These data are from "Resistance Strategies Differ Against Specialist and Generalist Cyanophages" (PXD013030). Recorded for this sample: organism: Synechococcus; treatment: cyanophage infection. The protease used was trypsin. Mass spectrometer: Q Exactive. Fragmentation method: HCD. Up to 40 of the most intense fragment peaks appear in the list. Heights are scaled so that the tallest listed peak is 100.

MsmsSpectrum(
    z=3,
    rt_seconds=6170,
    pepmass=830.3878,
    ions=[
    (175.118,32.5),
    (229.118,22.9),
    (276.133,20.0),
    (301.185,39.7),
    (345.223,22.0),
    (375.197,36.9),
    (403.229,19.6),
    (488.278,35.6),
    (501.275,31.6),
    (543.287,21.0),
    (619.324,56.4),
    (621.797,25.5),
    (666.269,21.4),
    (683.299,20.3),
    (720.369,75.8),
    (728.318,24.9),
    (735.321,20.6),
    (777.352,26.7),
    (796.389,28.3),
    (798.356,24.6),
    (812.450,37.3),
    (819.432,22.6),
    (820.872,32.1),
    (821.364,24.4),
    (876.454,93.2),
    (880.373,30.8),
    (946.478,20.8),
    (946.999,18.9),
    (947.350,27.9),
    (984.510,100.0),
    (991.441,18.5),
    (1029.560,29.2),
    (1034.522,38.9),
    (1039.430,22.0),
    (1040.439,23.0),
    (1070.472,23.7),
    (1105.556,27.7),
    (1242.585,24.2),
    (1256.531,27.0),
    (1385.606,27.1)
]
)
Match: STTHQQLSEDEQASAGVTPTM[Oxidation]VR
Probability correct: 85%
Modified residues: oxidation on M21 | Molecular formula: C100H165N31O41S | Precursor mass error: -3.4 ppm | Explained intensity: 35% | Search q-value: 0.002 | Residues whose order the peaks leave open: S1-Q6, S8-E11, S14-A15, P19-V22
What each peak is:
175.12  y1+
619.32  y5+
683.30  b6+
720.37  y6+
728.32  b13++
796.39  b7+
819.43  y7+
876.45  y8+
1034.52  y10+
1105.56  y11+
1256.53  b11+